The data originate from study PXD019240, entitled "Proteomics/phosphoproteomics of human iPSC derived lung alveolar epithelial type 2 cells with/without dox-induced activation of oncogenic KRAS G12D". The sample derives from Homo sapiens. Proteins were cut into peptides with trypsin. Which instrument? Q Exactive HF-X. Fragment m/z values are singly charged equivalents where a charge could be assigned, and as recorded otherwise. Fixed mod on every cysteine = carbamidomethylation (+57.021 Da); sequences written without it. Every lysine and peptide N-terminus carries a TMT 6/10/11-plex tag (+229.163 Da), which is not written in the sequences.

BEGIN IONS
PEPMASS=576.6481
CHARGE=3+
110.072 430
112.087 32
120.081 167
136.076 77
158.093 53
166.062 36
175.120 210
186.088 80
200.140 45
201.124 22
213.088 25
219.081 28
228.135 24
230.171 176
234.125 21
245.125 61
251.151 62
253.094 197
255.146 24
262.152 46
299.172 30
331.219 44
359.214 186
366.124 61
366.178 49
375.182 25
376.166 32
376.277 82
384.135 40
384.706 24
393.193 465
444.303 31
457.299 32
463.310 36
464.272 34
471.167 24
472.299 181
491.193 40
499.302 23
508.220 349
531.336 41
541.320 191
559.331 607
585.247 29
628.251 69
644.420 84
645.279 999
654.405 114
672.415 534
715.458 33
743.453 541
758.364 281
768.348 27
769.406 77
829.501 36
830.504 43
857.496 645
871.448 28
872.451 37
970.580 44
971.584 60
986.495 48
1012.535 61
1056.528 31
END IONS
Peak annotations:
| m/z | ion |
|---|---|
| 175.120 | y1 +R |
| 262.152 | y2 +S |
| 393.193 | y3 +M |
| 508.220 | y4 +D |
| 645.279 | y5 +H |
| 758.364 | y6 +I |
| 871.448 | y7 +L |
| 1056.528 | y9 +AN |
| 359.214 | b1 +E |
| 472.299 | b2 +L |
| 559.331 | b3 +S |
| 672.415 | b4 +L |
| 743.453 | b5 +A |
| 857.496 | b6 +N |
| 970.580 | b7 +L |
| 158.093 | y1-NH3 |
| 245.125 | y2-NH3 |
| 375.182 | y3-H2O |
| 376.166 | y3-NH3 |
| 491.193 | y4-NH3 |
| 628.251 | y5-NH3 |
| 541.320 | b3-H2O |
| 654.405 | b4-H2O |
| 331.219 | a1 |
| 444.303 | a2 |
| 531.336 | a3 |
| 644.420 | a4 |
| 715.458 | a5 |
| 829.501 | a6 |
| 186.088 | internal AN |
| 200.140 | internal NL-CO |
| 201.124 | internal LS |
| 219.081 | internal MS |
| 228.135 | internal NL |
| 251.151 | internal IH |
| 253.094 | internal HD |
| 299.172 | internal LAN |
| 366.178 | internal IHD |
| 384.135 | internal HDM |
| 471.167 | internal HDMS |
| 110.072 | immonium H |
| 112.087 | immonium R-NH3 |
| 230.171 | intact tag |
Peptide call: ELSLANLIHDMSR [almost certain]
Molecular formula: C71[13C]4H127N20[15N]O23S; Calculated mass: 1726.9239 Da; Precursor mass error: -0.8 ppm; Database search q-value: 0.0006; Protein match: Isoform 2 of HBS1-like protein (HBS1L, Q9Y450-2); Residues: 221-233; Residues whose order the peaks leave open: none